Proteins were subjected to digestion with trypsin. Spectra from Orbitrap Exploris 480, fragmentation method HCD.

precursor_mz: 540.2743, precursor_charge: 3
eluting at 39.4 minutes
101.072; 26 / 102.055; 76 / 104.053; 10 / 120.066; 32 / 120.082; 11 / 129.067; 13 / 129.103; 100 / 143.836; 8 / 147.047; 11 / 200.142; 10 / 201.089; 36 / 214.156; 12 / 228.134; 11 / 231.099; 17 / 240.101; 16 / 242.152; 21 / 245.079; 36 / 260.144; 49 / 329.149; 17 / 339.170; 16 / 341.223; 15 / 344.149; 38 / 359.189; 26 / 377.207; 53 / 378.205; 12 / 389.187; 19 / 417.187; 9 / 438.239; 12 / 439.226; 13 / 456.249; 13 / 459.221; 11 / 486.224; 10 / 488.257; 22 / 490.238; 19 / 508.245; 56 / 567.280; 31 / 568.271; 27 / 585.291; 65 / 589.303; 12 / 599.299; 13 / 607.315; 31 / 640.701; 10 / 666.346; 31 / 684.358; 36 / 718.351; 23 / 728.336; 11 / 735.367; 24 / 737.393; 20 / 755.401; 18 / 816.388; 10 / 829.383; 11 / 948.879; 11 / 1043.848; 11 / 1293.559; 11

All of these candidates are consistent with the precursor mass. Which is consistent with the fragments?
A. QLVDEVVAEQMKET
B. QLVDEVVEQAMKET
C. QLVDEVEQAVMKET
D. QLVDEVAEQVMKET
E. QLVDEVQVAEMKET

D (QLVDEVAEQVMKET). Matched b and y ions per candidate: 8 for A, 8 for B, 9 for C, 11 for D and 8 for E.

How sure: confident, 99%
Peaks accounted for: 101.072 a(1) | 102.055 y(1)-H2O | 104.053 imm M | 120.066 y(1) | 200.142 int QV-CO | 201.089 int AE | 214.156 a(2) | 228.134 int QV | 231.099 y(2)-H2O | 242.152 b(2) | 245.079 int DE | 260.144 int MK | 329.149 int AEQ | 341.223 b(3) | 344.149 int VDE | 359.189 y(3)-H2O | 377.207 y(3) | 389.187 int MKE | 438.239 b(4)-H2O | 439.226 b(4)-NH3 | 456.249 b(4) | 459.221 y(8)-H2O²⁺ | 488.257 int VMKE | 490.238 y(4)-H2O | 508.245 y(4) | 567.280 b(5)-H2O | 568.271 b(5)-NH3 | 585.291 b(5) | 589.303 y(5)-H2O | 607.315 y(5) | 666.346 b(6)-H2O | 684.358 b(6) | 718.351 y(6)-NH3 | 735.367 y(6) | 737.393 b(7)-H2O | 755.401 b(7)